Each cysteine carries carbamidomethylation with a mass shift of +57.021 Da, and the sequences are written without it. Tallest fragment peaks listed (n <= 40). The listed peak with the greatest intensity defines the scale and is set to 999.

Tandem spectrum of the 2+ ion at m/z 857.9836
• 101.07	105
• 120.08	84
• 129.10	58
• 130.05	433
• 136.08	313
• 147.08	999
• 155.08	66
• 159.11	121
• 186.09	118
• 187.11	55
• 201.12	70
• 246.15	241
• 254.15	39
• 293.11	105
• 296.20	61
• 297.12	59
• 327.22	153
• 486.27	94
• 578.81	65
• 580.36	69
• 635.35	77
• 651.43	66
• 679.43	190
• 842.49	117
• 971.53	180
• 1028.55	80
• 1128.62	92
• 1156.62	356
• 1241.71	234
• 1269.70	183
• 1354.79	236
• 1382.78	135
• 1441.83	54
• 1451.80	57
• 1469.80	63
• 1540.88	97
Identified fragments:
147.08 y1 +Q
246.15 y2 +V
327.22 b3 +GLR
580.36 b6 +PGV
679.43 b7 +V
842.49 b8 +Y
971.53 b9 +E
486.27 b9^2
1028.55 b10 +G
1156.62 b11 +Q
578.81 b11^2
1269.70 b12 +L
635.35 b12^2
1382.78 b13 +I
1469.80 b14 +S
130.05 y1-NH3
1451.80 b14-H2O
651.43 a7
1128.62 a11
1241.71 a12
1354.79 a13
1441.83 a14
155.08 internal PG
159.11 internal SV-CO
186.09 internal GQ
187.11 internal SV
201.12 internal IS
254.15 internal PGV
293.11 internal YE
101.07 Imm-Q
136.08 Imm-Y
Best match: GLRPGVVYEGQLISVQ, probability 99%
Mass error: +6.6 ppm
Share of listed intensity explained: 94%
Bonds covered: 11 of 15
Protein's organism: Equus caballus
Neutral mass: 1713.953 Da
Order not shown by the fragments: G1-R3, P4-V6

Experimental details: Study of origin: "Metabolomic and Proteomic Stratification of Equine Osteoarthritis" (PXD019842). The sample is from Equus caballus. Proteins were proteolysed with trypsin. Instrument for these spectra: Q Exactive.